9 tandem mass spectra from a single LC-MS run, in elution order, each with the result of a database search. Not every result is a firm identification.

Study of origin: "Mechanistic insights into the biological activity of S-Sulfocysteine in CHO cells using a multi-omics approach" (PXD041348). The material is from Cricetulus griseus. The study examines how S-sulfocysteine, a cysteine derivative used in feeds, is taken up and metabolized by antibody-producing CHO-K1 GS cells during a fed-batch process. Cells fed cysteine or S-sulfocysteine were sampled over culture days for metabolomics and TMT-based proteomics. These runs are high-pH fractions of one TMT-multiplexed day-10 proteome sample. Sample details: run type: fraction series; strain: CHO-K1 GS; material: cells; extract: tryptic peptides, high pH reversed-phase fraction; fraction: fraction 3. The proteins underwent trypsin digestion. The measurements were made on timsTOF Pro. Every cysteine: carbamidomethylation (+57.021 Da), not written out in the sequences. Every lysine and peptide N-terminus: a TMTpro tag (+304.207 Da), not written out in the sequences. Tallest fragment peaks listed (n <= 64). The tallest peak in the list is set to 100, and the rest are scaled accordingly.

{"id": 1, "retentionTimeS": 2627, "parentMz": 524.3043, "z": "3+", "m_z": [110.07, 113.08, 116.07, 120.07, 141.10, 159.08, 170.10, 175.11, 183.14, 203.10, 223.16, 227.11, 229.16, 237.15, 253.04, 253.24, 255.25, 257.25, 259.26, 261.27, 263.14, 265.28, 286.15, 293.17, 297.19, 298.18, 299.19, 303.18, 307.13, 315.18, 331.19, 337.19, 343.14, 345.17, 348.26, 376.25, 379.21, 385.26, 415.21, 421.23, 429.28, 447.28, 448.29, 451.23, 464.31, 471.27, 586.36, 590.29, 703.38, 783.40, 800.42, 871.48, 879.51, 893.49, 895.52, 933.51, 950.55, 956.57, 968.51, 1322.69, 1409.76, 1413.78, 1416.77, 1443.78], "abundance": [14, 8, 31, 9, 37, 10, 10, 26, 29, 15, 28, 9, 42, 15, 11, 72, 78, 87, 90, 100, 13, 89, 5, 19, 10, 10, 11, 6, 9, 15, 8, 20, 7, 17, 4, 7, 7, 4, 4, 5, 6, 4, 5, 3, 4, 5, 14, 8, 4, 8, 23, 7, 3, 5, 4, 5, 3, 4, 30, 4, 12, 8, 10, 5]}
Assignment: AARPAPLSAEQR [0.90]
Chemical formula: C61[13C]7H116N20[15N]2O20
Mass error: -0.1 ppm
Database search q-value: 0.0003
Measured neutral mass: 1569.891 Da
Order not fixed by the main ion series: P4-A5, S8-E10, Q11-R12
Explained peaks: 286.15: y2-NH3, 303.18: y2, 348.26: a1, 376.25: b1, 429.28: b2-H2O, 447.28: b2, 586.36: b3-NH3, 590.29: y5, 703.38: y6, 783.40: y7-NH3, 800.42: y7, 968.51: y9

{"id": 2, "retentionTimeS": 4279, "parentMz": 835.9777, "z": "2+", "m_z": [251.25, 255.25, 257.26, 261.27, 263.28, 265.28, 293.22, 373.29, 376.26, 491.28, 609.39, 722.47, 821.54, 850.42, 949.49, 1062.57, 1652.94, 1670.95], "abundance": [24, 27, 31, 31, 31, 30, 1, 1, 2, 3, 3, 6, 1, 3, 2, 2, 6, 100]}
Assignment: ADGSSQVIGTK [0.90]
Chemical formula: C59[13C]14H125N15[15N]4O24
Mass error: -5.2 ppm
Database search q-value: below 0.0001
Measured neutral mass: 1669.941 Da
Order not fixed by the main ion series: A1-D2, G3-Q6, G9-K11
Explained peaks: 491.28: b2, 609.39: y3, 722.47: y4, 821.54: y5, 850.42: b6, 949.49: b7, 1062.57: b8, 1670.95: p

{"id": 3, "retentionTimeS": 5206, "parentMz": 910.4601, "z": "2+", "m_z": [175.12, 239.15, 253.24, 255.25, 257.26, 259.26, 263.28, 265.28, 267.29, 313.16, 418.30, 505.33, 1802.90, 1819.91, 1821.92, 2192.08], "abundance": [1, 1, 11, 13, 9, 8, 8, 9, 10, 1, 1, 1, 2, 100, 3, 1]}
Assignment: LSPPNSSSSSFSYR [0.60]
Measured neutral mass: 1818.906 Da
Explained peaks: 175.12: y1, 418.30: b1, 505.33: b2, 1819.91: p

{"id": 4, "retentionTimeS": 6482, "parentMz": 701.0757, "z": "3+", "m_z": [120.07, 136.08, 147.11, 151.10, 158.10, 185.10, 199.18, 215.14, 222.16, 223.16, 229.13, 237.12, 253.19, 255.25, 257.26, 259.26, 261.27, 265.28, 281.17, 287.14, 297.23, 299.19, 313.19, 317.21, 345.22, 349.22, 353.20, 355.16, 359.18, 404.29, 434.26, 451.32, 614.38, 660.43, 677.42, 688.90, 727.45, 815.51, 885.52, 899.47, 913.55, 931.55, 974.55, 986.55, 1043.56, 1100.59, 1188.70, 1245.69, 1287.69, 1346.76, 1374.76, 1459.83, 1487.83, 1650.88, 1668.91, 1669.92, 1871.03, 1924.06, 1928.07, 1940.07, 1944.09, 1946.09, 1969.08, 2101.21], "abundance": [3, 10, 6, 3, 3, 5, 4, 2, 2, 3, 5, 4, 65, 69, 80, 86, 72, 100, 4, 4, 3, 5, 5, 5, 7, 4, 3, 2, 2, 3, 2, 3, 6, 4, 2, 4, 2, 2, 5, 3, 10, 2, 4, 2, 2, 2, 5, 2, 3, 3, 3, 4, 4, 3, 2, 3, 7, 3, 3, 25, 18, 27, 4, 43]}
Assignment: ELIRDEGVASLYK [0.90]
Chemical formula: C82[13C]14H159N19[15N]4O28
Mass error: -1.1 ppm
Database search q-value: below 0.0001
Source protein: Mitochondrial carnitine/acylcarnitine carrier protein (Slc25a20, G3IB81)
Protein positions: 255-267
Protein's organism: Cricetulus griseus
Measured neutral mass: 2100.205 Da
Order not fixed by the main ion series: R4-D5, E6-V8, A9-S10
Explained peaks: 136.08: imm. Y, 434.26: b1, 451.32: y1, 614.38: y2, 660.43: b3, 885.52: y5, 913.55: b5-H2O, 931.55: b5, 1043.56: b6-NH3, 1100.59: b7-NH3, 1346.76: a10, 1374.76: b10, 1459.83: a11, 1487.83: b11, 1650.88: b12, 2101.21: p

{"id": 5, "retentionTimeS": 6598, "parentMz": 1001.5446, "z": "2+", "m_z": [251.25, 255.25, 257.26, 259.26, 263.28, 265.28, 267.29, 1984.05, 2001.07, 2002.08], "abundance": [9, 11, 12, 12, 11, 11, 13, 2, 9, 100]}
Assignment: FYQASTSELYGK [0.60]
Measured neutral mass: 2001.075 Da
Explained peaks: 2002.08: p

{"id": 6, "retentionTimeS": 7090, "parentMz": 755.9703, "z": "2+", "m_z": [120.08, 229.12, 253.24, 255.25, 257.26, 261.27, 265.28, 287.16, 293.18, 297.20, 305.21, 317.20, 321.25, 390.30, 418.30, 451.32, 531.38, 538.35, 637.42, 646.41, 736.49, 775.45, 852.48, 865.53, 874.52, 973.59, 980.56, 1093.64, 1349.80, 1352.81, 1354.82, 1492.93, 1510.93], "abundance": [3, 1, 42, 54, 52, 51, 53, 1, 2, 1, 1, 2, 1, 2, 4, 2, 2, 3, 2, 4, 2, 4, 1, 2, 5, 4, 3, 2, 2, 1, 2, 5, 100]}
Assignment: IIDEVVSK [0.90]
Chemical formula: C56[13C]14H121N11[15N]4O20
Mass error: -0.2 ppm
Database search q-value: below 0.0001
Measured neutral mass: 1509.926 Da
Order not fixed by the main ion series: none
Explained peaks: 305.21: cleaved tag, 390.30: a1, 418.30: b1, 451.32: y1, 531.38: b2, 538.35: y2, 637.42: y3, 646.41: b3, 736.49: y4, 775.45: b4, 865.53: y5, 874.52: b5, 973.59: b6, 980.56: y6, 1093.64: y7, 1510.93: p

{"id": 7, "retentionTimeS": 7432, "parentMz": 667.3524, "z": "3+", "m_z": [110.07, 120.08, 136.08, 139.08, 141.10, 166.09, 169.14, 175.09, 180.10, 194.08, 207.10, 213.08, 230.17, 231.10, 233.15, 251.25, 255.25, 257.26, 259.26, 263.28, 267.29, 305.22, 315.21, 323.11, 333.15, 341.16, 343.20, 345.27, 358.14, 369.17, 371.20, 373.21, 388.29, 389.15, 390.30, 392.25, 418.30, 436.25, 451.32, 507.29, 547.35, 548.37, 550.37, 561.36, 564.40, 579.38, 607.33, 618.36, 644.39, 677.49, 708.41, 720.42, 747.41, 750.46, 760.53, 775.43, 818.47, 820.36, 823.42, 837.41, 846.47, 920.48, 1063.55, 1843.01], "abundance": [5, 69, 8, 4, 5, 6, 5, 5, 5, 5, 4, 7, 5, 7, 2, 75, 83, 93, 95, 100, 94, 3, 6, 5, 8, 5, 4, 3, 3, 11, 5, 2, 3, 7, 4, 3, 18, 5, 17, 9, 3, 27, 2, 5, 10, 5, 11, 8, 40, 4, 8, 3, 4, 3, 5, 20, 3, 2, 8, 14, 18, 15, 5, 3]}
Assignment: LPEMAFSPDCPK [0.99]
Chemical formula: C77[13C]14H144N16[15N]4O25S2
Mass error: -2.5 ppm
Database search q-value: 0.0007
Measured neutral mass: 1999.035 Da
Order not fixed by the main ion series: P2-E3, F6-S7
Explained peaks: 120.08: imm. F, 358.14: internal-PEM, 390.30: a1, 418.30: b1, 451.32: y1, 548.37: y2, 644.39: b3, 708.41: y3, 775.43: b4, 818.47: a5, 823.42: y4, 846.47: b5, 920.48: y5

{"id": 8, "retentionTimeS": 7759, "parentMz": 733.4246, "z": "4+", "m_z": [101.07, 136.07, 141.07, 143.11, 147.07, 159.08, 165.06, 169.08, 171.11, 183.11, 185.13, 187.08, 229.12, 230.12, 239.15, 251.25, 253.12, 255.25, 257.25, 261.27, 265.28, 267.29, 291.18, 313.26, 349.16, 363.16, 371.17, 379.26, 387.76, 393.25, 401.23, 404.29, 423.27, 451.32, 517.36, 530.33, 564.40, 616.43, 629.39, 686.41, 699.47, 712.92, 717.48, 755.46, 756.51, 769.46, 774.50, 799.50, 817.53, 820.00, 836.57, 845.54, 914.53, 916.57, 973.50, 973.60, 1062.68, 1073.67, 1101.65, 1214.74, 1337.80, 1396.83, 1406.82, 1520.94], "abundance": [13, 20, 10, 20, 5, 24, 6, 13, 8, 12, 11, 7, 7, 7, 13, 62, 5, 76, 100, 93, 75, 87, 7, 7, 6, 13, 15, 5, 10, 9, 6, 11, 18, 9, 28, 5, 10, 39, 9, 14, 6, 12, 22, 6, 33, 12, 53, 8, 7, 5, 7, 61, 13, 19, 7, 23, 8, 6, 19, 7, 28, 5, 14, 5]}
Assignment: KVPEFQSLVGEDATEQLK [0.90]
Chemical formula: C113[13C]21H219N25[15N]6O40
Mass error: +3.8 ppm
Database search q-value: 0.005
Source protein: Mannose-6-phosphate isomerase (Mpi, G3I837)
Protein positions: 163-180
Protein's organism: Cricetulus griseus
Measured neutral mass: 2929.669 Da
Order not fixed by the main ion series: K1-V2, P3-E4, F5-Q6, V9-Q16
Explained peaks: 451.32: y1, 564.40: y2, 712.92: b7 2+, 769.46: b8 2+, 836.57: b2, 1062.68: b4, 1337.80: b6, 1406.82: b7-H2O

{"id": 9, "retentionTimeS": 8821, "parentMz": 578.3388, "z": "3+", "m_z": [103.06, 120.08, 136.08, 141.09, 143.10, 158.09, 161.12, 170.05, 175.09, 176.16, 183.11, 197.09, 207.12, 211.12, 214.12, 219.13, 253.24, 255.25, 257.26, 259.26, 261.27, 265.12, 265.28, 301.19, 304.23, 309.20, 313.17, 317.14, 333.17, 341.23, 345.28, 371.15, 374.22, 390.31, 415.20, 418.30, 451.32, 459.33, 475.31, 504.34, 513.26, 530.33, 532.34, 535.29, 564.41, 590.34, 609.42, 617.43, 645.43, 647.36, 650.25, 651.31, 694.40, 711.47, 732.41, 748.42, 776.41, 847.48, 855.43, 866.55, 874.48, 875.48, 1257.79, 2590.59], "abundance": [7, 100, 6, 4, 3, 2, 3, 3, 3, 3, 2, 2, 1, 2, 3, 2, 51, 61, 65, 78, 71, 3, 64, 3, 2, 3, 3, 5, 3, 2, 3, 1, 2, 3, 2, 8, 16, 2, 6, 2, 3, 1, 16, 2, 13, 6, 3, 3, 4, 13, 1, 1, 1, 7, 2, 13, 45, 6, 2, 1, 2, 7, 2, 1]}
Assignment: LGDGEVFFLK [0.99]
Chemical formula: C70[13C]14H131N13[15N]4O21
Mass error: -6.4 ppm
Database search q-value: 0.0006
Measured neutral mass: 1731.995 Da
Order not fixed by the main ion series: none
Explained peaks: 120.08: imm. F, 390.31: a1, 418.30: b1, 451.32: y1, 475.31: b2, 564.41: y2, 590.34: b3, 647.36: b4, 711.47: y3, 748.42: a5, 776.41: b5, 847.48: a6, 875.48: b6